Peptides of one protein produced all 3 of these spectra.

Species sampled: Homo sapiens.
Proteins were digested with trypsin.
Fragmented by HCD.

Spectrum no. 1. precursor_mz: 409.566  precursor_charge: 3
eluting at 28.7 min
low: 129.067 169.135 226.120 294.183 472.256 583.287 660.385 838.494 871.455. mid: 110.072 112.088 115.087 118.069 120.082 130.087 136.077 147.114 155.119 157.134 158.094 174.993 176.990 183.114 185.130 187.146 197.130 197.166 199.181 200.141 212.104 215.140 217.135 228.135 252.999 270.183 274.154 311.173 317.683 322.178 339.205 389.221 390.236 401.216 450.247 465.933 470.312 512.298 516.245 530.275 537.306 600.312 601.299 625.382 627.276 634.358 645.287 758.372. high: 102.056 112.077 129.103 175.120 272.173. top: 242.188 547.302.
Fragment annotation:
* 175.120 = y1
* 272.173 = y2
* 401.216 = y3
* 516.245 = y4
* 645.287 = y5
* 758.372 = y6
* 871.455 = y7
* 228.135 = b2
* 158.094 = y1-NH3
* 627.276 = y5-H2O
* 339.205 = b3-NH3
* 200.141 = a2
* 102.056 = imm. E
* 112.088 = imm. R-NH3
Candidate: NIKLLEDEPR
Conf.: 0.99
Could also be: none found

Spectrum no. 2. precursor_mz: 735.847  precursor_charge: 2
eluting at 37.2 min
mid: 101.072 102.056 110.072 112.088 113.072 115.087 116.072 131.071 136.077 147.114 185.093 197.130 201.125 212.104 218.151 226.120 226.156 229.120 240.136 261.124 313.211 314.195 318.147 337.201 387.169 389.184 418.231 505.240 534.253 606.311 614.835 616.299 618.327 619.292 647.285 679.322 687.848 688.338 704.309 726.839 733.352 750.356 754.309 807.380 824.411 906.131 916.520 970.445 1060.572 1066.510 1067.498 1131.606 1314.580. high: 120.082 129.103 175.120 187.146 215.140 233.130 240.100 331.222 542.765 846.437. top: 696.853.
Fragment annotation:
* 175.120 = y1
* 331.222 = y2
* 824.411 = y7
* 542.765 = y9++
* 616.299 = y10++
* 240.100 = b2
* 387.169 = b3
* 647.285 = b5
* 704.309 = b6
* 313.211 = y2-H2O
* 314.195 = y2-NH3
* 679.322 = y5-NH3
* 750.356 = y6-NH3
* 807.380 = y7-NH3
* 970.445 = y8-NH3
* 1066.510 = y9-H2O
* 1067.498 = y9-NH3
* 534.253 = y9-NH3++
* 212.104 = a2
* 619.292 = a5
* 726.839 = prec-H2O++
* 318.147 = PYG internal
* 389.184 = PYGA internal
* 101.072 = imm. Q
* 112.088 = imm. R-NH3
* 120.082 = imm. F
* 136.077 = imm. Y
Candidate: [Gln->pyro-Glu]-QQFPYGASYDRR
Conf.: 0.99
Could also be: none found

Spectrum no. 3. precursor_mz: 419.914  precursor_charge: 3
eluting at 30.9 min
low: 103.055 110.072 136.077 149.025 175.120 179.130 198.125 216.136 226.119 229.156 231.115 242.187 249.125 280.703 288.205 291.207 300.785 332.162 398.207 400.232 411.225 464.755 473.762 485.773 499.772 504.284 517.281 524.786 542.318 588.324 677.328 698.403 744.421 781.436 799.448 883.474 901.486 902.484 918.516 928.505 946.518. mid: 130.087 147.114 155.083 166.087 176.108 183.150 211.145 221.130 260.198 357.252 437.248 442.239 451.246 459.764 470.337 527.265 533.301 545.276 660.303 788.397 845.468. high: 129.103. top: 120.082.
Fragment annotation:
* 147.114 = y1
* 260.198 = y2
* 357.252 = y3
* 179.130 = y3++
* 470.337 = y4
* 398.207 = b4
* 545.276 = b5
* 660.303 = b6
* 788.397 = b7
* 901.486 = b8
* 451.246 = b8++
* 499.772 = b9++
* 129.103 = y1-H2O
* 130.087 = y1-NH3
* 242.187 = y2-H2O
* 291.207 = y5-NH3++
* 527.265 = b5-H2O
* 883.474 = b8-H2O
* 442.239 = b8-H2O++
* 155.083 = a2
* 517.281 = a5
* 183.150 = LP-CO internal
* 198.125 = SK-H2O internal
* 211.145 = LP internal
* 216.136 = SK internal
* 504.284 = FDKL internal
* 120.082 = imm. F
* 902.484 = b8 iso1
Candidate: [Gln->pyro-Glu]-QASKFDKLPIK
Conf.: 0.99
Could also be: none found

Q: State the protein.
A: AT-rich interactive domain-containing protein 1B (ARID1B, Q8NFD5).